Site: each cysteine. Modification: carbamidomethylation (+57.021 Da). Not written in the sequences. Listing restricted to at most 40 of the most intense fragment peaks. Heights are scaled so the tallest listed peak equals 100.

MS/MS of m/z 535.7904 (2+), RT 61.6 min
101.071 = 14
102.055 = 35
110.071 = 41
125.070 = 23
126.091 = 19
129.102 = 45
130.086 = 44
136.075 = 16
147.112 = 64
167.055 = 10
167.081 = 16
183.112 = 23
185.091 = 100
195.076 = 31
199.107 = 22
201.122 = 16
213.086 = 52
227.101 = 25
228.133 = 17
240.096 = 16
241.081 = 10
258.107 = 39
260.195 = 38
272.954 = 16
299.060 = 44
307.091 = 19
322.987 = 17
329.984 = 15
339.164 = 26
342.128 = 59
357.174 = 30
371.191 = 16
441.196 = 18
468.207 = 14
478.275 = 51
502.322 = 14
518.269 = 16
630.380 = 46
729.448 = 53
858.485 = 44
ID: DPEVQEILK
Conf.: 99%
Mods: none
Precursor error: +0.7 ppm
Bonds covered: 7 of 8
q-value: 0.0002
Source protein: Stress-induced-phosphoprotein 1 (bma-sti-1, A0A0J9Y4X1)
Observed mass: 1069.566 Da
Fragment ions:
  147.112 y1
  260.195 y2
  502.322 y4
  630.380 y5
  729.448 y6
  858.485 y7
  478.275 y8²⁺
  213.086 b2
  342.128 b3
  441.196 b4
  129.102 y1-H2O
  130.086 y1-NH3
  195.076 b2-H2O
  185.091 a2
  199.107 internal PE-CO
  227.101 internal PE
  228.133 internal VQ
  240.096 internal QE-H2O
  258.107 internal QE
  339.164 internal EVQ-H2O
  357.174 internal EVQ
  371.191 internal QEI
  101.071 immonium Q
  102.055 immonium E

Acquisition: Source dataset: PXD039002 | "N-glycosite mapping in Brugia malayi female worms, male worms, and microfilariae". The sample was taken from Brugia malayi. Recorded for this sample: material: whole worms; time: adult female; treatment: PNGase F deglycosylation in 18O water; extract: total tryptic peptides (no enrichment). Protein digestion was performed with trypsin. Fragmentation was carried out by HCD, with Q Exactive as the instrument.